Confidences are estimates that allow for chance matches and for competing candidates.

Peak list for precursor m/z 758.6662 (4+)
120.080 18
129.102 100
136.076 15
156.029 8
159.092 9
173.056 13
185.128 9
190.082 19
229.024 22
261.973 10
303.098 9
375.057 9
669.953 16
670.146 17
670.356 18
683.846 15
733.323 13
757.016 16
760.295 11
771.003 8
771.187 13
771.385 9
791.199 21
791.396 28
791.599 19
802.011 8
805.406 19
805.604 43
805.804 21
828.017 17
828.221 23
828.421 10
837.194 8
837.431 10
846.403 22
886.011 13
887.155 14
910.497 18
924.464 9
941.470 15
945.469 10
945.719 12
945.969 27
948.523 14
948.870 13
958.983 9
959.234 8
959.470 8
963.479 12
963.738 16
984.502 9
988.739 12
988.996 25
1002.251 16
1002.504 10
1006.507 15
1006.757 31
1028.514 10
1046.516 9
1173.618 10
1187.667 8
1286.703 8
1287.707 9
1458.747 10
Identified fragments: [(136.08, "imm Y"), (173.06, "y(2)-17"), (190.08, "y(2)"), (733.32, "b(7)"), (846.40, "b(8)"), (910.50, "b(26)^3+"), (945.47, "b(9)"), (1028.51, "b(10)-18"), (1046.52, "b(10)"), (1458.75, "y(14)-17")]
Shortlist:
1. KEASMEGIVTIVGLKPETTYAVRLAALNG (weak)

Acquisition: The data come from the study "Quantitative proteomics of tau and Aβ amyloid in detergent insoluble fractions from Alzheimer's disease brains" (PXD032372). Source organism: Homo sapiens. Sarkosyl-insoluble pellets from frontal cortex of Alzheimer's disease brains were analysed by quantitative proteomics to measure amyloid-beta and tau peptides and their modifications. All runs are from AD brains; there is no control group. The sample: material: frontal cortex; clinical group: Alzheimer's disease. Digestion protease: Lys-N. Spectra were recorded on Orbitrap Eclipse using HCD fragmentation.